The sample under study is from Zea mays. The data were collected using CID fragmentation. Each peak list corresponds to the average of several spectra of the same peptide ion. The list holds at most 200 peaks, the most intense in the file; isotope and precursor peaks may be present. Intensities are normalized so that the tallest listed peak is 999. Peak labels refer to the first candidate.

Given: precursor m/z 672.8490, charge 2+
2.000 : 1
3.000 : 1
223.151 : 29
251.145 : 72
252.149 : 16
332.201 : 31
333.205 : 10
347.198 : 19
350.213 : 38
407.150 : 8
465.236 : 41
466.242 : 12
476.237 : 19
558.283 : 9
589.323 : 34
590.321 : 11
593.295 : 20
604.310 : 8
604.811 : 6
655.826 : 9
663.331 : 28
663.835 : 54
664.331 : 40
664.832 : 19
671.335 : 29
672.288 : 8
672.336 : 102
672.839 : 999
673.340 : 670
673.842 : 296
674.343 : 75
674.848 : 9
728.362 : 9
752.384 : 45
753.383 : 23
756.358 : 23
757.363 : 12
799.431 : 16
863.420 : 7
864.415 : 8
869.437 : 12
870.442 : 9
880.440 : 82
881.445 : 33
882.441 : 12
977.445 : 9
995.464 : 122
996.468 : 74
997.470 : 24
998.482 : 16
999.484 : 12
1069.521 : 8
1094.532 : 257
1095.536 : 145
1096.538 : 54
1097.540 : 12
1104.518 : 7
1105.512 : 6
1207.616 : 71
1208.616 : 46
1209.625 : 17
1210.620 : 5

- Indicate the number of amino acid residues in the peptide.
  11 residues long.

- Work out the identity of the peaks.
  a2 at 223.151 | b2 at 251.145 | b2+i at 252.149 | b3-H2O at 332.201 | b3-H2O+i at 333.205 | y3 at 347.198 | b3 at 350.213 | internal DQY at 407.150 | b4 at 465.236 | b4+i at 466.242 | y4 at 476.237 | y5 at 589.323 | y5+i at 590.321 | b5 at 593.295 | y10^2 at 604.310 | y10^2+i at 604.811 | precursor-H2O^2 at 663.835 | precursor-H2O^2+i at 664.331 | precursor-H2O^2+2i at 664.832 | precursor^2 at 672.839 | precursor^2+i at 673.340 | precursor^2+2i at 673.842 | precursor^2+3i at 674.343 | a6 at 728.362 | y6 at 752.384 | y6+i at 753.383 | b6 at 756.358 | b6+i at 757.363 | y7-NH3 at 863.420 | b7 at 869.437 | b7+i at 870.442 | y7 at 880.440 | y7+i at 881.445 | y7+2i at 882.441 | y8-H2O at 977.445 | y8 at 995.464 | y8+i at 996.468 | y8+2i at 997.470 | y8+3i at 998.482 | b9 at 1069.521 | y9 at 1094.532 | y9+i at 1095.536 | y9+2i at 1096.538 | y9+3i at 1097.540 | y10 at 1207.616 | y10+i at 1208.616 | y10+2i at 1209.625 | y10+3i at 1210.620

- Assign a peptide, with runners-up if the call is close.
  HLVDQYLEATR - 0.99